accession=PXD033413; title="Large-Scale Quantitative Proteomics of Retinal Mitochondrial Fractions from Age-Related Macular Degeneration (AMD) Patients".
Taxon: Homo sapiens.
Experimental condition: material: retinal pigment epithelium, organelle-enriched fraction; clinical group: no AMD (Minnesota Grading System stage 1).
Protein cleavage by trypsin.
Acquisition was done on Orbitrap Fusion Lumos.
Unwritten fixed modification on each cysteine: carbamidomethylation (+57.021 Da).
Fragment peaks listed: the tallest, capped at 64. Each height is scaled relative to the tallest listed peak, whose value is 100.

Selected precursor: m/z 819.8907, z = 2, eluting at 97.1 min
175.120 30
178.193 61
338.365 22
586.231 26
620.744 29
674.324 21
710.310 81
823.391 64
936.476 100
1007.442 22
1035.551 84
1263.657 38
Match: ASGCDIVILGSDFER
Probability: 0.90
Chemical formula: C69H111N19O25S | Calculated monoisotopic mass: 1637.7719 Da | Intensity explained: 73% | Protein match: DmX-like protein 1 (DMXL1, Q9Y485) | Position in protein: 32-46 | Protein's organism: Homo sapiens | Neutral mass: 1637.767 Da | Peptide ends: one end was not made by the enzyme | Residues the ladder does not order: A1-C4, D5-I6, G10-E14
Labelled peaks:
- 175.12: y1
- 586.23: b6-H2O
- 710.31: y6
- 823.39: y7
- 936.48: y8
- 1035.55: y9
- 1263.66: y11